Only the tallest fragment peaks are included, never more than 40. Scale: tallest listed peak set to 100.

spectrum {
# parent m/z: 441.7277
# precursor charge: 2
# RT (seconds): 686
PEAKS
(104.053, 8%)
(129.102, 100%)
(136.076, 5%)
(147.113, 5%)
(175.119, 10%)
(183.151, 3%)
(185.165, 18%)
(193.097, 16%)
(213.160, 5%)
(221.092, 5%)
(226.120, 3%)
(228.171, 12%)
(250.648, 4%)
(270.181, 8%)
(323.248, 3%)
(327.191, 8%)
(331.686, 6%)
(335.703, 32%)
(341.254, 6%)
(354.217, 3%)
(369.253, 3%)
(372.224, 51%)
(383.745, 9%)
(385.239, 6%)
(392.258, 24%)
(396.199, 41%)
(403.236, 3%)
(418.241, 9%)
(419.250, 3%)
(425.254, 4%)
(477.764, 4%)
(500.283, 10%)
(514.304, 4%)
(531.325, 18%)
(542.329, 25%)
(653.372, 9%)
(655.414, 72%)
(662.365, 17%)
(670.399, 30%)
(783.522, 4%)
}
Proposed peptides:
#1 GYMLKDR [confident, 98%]
Formula: C38H63N11O11S
Theoretical neutral mass: 881.4429 Da
Intensity explained: 16%
Protein: Protein GrpE (grpE, B2UL08)
Residues: 159-165
Neutral mass: 881.441 Da
Order not fixed by the main ion series: G1-Y2, K5-D6
Explained peaks: 104.053 -> immonium M, 136.076 -> immonium Y, 175.119 -> y(1), 193.097 -> a(2), 221.092 -> b(2), 331.686 -> y(5) 2+, 418.241 -> y(3), 531.325 -> y(4), 662.365 -> y(5)
Likely co-fragmented peptide: VKLVAPGAK [z=2] - 147.113 -> y(1), 228.171 -> b(2), 341.254 -> b(3), 372.224 -> y(4), 542.329 -> y(6), 655.414 -> y(7)

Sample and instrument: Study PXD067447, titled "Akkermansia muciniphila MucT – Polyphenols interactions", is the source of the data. Organism of origin: Akkermansia muciniphila ATCC BAA-835. Experimental condition: strain: MucT (ATCC BAA-835); material: cells; medium: basal medium; treatment: vehicle control; time: 21 h. Digestion protease: trypsin. The mass spectrometer used was Orbitrap Exploris 480, with HCD as the fragmentation method.